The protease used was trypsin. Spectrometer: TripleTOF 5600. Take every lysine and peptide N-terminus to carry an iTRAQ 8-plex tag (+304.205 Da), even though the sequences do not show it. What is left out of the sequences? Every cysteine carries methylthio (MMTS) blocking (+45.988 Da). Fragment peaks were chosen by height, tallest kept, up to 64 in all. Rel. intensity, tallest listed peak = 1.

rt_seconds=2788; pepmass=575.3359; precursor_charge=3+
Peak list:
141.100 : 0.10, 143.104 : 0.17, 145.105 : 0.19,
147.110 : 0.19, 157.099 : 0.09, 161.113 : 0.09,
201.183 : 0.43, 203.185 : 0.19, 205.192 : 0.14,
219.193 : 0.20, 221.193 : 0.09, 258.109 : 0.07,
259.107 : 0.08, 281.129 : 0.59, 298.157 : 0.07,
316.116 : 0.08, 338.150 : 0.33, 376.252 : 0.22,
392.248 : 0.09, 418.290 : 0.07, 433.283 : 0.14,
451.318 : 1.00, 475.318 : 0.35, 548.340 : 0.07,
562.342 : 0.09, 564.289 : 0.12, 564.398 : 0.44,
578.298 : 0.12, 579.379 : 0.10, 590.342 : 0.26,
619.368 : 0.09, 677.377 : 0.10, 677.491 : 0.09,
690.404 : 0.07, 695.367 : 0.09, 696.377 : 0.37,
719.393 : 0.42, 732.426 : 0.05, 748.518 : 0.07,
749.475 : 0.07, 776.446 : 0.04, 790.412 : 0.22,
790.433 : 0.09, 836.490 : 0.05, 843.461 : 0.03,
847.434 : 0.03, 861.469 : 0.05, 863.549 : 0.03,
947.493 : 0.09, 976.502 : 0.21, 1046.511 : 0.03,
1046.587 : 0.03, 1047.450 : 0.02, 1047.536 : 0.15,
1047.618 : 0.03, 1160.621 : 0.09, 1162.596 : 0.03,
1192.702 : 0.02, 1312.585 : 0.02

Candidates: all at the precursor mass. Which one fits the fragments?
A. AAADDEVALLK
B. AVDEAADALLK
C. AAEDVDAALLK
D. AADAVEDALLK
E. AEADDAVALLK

B
The number of matched b and y ions is 8 for A, 14 for B, 9 for C, 11 for D and 8 for E.

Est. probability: 99%
Ions assigned:
451.318: y1+ +K
564.398: y2+ +L
677.491: y3+ +L
748.518: y4+ +A
863.549: y5+ +D
376.252: b1+ +A
475.318: b2+ +V
590.342: b3+ +D
719.393: b4+ +E
790.433: b5+ +A
861.469: b6+ +A
976.502: b7+ +D
1047.536: b8+ +A
1160.621: b9+ +L
843.461: b6-H2O+
562.342: a3+
258.109: internal AAD
316.116: internal DEA